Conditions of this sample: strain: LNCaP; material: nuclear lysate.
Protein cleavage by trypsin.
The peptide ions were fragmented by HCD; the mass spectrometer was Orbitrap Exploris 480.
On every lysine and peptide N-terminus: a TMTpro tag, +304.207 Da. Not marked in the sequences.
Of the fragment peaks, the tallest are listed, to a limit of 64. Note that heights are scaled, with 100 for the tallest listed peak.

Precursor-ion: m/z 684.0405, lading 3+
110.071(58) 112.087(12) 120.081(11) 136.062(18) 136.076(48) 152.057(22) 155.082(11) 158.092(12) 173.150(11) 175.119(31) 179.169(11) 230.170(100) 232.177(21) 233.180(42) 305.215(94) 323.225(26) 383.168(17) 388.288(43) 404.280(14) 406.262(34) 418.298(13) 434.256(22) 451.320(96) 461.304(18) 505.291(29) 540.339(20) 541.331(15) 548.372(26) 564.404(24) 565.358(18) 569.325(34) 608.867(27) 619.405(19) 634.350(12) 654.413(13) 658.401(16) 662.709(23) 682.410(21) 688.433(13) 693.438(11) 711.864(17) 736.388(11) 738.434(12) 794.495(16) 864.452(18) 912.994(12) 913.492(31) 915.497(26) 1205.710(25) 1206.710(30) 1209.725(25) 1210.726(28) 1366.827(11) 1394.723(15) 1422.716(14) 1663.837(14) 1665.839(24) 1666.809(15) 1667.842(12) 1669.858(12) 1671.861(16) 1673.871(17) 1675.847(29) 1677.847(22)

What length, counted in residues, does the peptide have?
11 residues.

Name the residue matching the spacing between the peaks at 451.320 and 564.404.
The gap comes to 113.084. The residue that fits is leucine or isoleucine (L/I), residue mass 113.084.

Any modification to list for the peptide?
Yes, record oxidation on M5.

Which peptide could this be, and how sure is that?
EYRQM[+15.9949]VETELK, very strong

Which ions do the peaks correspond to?
mz,ion
451.320,y1
564.404,y2
794.495,y4
434.256,b1
736.388,b3-NH3
864.452,b4-NH3
1422.716,b9-CH4SO
406.262,a1
569.325,a2
662.709,prec-CH4SO+++
112.087,imm. R-NH3
136.076,imm. Y
305.215,intact tag